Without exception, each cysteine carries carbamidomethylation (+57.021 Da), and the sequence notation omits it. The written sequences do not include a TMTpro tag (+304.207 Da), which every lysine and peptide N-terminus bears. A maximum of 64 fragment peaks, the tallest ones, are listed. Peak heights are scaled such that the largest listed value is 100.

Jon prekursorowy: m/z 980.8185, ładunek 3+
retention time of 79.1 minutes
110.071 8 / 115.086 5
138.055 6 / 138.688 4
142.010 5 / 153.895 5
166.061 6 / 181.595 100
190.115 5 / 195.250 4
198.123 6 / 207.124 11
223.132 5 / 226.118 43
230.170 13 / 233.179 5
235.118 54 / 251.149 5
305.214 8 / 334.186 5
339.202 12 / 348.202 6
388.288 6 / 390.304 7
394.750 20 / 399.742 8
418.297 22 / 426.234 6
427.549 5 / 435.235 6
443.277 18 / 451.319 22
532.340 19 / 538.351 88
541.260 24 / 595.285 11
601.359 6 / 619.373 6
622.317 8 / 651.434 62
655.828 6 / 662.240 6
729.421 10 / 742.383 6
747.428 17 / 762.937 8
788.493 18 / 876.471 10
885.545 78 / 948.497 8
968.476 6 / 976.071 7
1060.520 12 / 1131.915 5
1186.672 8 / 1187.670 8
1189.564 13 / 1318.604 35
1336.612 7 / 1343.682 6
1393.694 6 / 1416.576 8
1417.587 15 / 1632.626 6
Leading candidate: LNSQES[Phospho]DEEPQISDVPHISK
Conf.: very strong
Chemical formula: C110[13C]14H201N28[15N]4O47P
Theoretical neutral mass: 2939.4411 Da
Matched intensity: 71%
Bond coverage: 12 of 19
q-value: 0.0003
From protein: Microtubule-actin cross-linking factor 1, isoforms 1/2/3/4 (Macf1, Q9QXZ0)
Protein positions: 3080-3099
Measured neutral mass: 2939.434 Da
Order not shown by the fragments: S6-E9, P10-I12, S13-V15
Assigned peaks: 538.351 -> y2, 885.545 -> y5, 651.434 -> y3, 235.118 -> internal PH, 226.118 -> internal PQ, 1318.604 -> b9-H3PO4, 541.260 -> internal PQISD, 451.319 -> y1, 418.297 -> b1, 394.750 -> y4^2+, 532.340 -> b2, 788.493 -> y4, 443.277 -> y5^2+, 747.428 -> b4, 1189.564 -> b8-H3PO4, 1060.520 -> b7-H3PO4, 339.202 -> internal PQI, 207.124 -> internal PH-CO, 876.471 -> b5, 729.421 -> b4-H2O, 1416.576 -> b9, 762.937 -> y11^2+, 1187.670 -> y8 13C, 110.071 -> Imm-H, 305.214 -> whole tag, 1186.672 -> y8, 390.304 -> a1, 619.373 -> b3, 426.234 -> internal PQIS, 198.123 -> internal PQ-CO, 435.235 -> internal PHIS, 348.202 -> internal PHI, 601.359 -> b3-H2O, 251.149 -> internal HI, 334.186 -> internal VPH

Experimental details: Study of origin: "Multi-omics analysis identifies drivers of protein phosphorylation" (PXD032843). Origin (species): Mus musculus. The study asks which genetic factors drive protein phosphorylation across genetically diverse mice. Heart, kidney and liver from one male and one female mouse of each of 58 Collaborative Cross strains were profiled for proteins, phosphopeptides and transcripts. Phosphorylation QTL were mapped and mediation analysis identified kinases and other regulators. Each run is a TMT multiplex of many mice. Urea lysis, reduction/alkylation, Lys-C/trypsin digestion, TMT16plex (heart, kidney) or TMT11plex (liver) labelling with pooled reference channel, Fe-NTA phosphopeptide enrichment; nanoLC on Orbitrap Eclipse/Lumos, SPS-MS3, FAIMS. Proteins were subjected to digestion with trypsin. MS/MS fragmentation: HCD.